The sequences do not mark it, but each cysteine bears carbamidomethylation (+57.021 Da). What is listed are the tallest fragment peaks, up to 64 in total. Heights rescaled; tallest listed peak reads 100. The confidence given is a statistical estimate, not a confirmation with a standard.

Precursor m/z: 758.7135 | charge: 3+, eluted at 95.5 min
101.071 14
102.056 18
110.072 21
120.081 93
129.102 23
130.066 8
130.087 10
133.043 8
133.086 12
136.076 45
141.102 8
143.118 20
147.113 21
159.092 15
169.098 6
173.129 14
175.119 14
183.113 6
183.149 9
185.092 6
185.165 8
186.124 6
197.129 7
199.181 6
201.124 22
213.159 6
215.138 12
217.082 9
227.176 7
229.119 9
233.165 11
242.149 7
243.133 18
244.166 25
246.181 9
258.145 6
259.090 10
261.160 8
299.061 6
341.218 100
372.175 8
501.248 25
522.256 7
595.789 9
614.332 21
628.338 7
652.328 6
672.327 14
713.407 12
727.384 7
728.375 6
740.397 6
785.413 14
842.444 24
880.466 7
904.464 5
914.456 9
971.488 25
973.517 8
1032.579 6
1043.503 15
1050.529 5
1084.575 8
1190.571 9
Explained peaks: y1 (147.11); y2 (244.17); y3 (341.22); y4 (501.25); y5 (614.33); y6 (713.41); y7 (842.44); y8 (971.49); y9 (1084.58); b2 (217.08); b5 (672.33); b6 (785.41); b7 (914.46); b8 (1043.50); b8^2 (522.26); b9 (1190.57); b9^2 (595.79); b10^2 (652.33); y1-H2O (129.10); y1-NH3 (130.09); internal VL-CO (185.17); internal EV-CO (201.12); internal VL (213.16); internal IE-CO (215.14); internal EV (229.12); internal FL-CO (233.17); internal IE (243.13); internal FL (261.16); imm. E (102.06); imm. F (120.08); imm. C(cam) (133.04)
Potential peptides:
#1 TDVNK[Glutaryl]IEEFLEEVLCPPK (prob. 0.70)

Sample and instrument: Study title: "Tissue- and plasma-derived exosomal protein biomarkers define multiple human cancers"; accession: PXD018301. Organisms in this study: Homo sapiens and Mus musculus. Sample conditions: strain: 4T1 (breast cancer cell line); material: exosomes from cell culture supernatant; extract: sequential ultracentrifugation, tryptic digest. Proteins were proteolysed with trypsin. For these spectra the fragmentation method was HCD.